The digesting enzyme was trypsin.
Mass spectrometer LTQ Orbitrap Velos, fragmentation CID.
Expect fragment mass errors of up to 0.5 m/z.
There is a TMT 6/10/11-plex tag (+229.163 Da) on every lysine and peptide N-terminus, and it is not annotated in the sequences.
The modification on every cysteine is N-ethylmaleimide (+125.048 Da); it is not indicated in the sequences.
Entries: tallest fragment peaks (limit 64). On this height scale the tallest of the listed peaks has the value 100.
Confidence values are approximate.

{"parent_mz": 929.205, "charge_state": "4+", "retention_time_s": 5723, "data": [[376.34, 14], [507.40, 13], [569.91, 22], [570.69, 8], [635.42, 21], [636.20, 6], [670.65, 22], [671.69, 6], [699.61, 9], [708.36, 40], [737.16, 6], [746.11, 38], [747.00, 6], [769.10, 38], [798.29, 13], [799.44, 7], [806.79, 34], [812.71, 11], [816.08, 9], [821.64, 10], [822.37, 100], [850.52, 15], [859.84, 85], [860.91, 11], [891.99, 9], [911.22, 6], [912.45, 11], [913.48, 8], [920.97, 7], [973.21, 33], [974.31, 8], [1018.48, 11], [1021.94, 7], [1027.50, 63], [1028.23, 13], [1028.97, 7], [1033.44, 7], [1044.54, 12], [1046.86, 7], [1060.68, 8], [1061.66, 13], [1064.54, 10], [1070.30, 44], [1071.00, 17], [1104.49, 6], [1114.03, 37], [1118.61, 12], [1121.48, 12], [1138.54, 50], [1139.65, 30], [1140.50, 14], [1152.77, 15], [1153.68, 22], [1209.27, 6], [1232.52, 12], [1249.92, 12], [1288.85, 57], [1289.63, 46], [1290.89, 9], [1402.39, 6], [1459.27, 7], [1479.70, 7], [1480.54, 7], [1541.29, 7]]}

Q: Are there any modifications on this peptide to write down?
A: None to report.

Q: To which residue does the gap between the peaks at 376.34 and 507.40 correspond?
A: A gap of 131.06 fits methionine (M), residue mass 131.04.

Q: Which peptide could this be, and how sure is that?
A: NARPEDLMNMQHCNLLCLPENYQMK (0.99)

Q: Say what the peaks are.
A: y1 376.34, y2 507.40, y7++ or b8-H2O++ 569.91, y3 635.42, b14+++ 670.65, b15+++ 708.36, b16+++ 746.11, y4 798.29, y4 isotope 799.44, b18+++ 859.84, b19+++ 891.99, y5 or b6 912.45, y20+++ or b21+++ 973.21, b22+++ 1027.50, b15++ 1061.66, b23+++ 1070.30, y7-NH3 1121.48, y7 1138.54, y7 isotope 1139.65, b17++ 1232.52, b18++ 1288.85, y9 1479.70, y9 isotope 1480.54

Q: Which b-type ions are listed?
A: b14, b15, b16, b17, b18, b19, b22 and b23.

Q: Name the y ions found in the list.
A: y1, y2, y3, y4, y7 and y9.

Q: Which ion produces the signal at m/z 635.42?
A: m/z: 635.42 | Ion: y3 | Description: the last 3 residues (QMK), charge 1+

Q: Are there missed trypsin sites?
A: There are none.